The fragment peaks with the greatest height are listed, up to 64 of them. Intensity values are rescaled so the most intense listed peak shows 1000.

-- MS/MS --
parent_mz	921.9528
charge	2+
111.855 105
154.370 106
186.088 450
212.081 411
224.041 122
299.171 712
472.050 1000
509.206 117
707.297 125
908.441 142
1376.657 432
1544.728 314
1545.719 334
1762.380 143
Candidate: NALPAPGGAADAETYTAPR, 60%; alternatively other, 40%
Observed mass: 1841.891 Da
Interpreted peaks: 299.171 = b3, 186.088 = b2, 1376.657 = y14, 1545.719 = y16+i, 1544.728 = y16, 908.441 = y8

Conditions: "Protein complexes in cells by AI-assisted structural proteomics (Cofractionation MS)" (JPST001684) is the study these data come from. The specimen is from Bacillus subtilis subsp. subtilis str. 168. Sample details: strain: 168. Cleaved with trypsin. Measurements were performed with Q Exactive as the instrument.